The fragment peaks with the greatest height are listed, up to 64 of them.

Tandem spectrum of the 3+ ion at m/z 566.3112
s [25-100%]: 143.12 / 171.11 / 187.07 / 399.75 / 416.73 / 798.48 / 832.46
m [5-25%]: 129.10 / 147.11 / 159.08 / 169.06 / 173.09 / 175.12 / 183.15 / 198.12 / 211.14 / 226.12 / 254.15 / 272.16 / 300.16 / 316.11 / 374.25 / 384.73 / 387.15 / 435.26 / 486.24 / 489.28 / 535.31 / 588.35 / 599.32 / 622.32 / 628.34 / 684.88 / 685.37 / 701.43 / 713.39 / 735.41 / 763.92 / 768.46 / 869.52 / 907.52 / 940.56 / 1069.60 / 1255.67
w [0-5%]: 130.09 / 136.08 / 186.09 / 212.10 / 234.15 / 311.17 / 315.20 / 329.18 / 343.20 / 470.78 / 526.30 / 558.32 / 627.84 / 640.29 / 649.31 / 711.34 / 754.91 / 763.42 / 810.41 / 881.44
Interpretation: VATGLGQ[Deamidated]EAAPLVDKAR, good
Theoretical neutral mass: 1695.9155 Da
Error: -2.2 ppm
Explained intensity: 65%
Bond coverage: 13 of 16
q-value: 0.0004
Observed mass: 1695.912 Da
Order taken from the database: V1-A2, G6-Q7, K15-A16
Identified fragments:
a2 143.12
TG internal 159.08
b2 171.11
AT internal 173.09
y1 175.12
PL-CO internal 183.15
GQ[Deamidated] internal 187.07
PL internal 211.14
b3-H2O 254.15
b3 272.16
LGQ[Deamidated] internal 300.16
b4-H2O 311.17
GQ[Deamidated]E internal 316.11
b4 329.18
VDK internal 343.20
y3 374.25
GQ[Deamidated]EA internal 387.15
y7++ 399.75
y8++ 435.26
y9++ 470.78
y4 489.28
y10-H2O++ 526.30
y10++ 535.31
y5 588.35
b7 628.34
y13++ 684.88
y6 701.43
y14++ 713.39
y15-H2O++ 754.91
y15++ 763.92
y7 798.48
b9-H2O 810.41
y8 869.52
b10-H2O 881.44
y9 940.56
y10 1069.60
y12 1255.67

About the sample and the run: The biological source of the sample is Dicentrarchus labrax. Experimental condition: material: blood serum. Digestion protease: trypsin. MS/MS acquired on Orbitrap Exploris 480.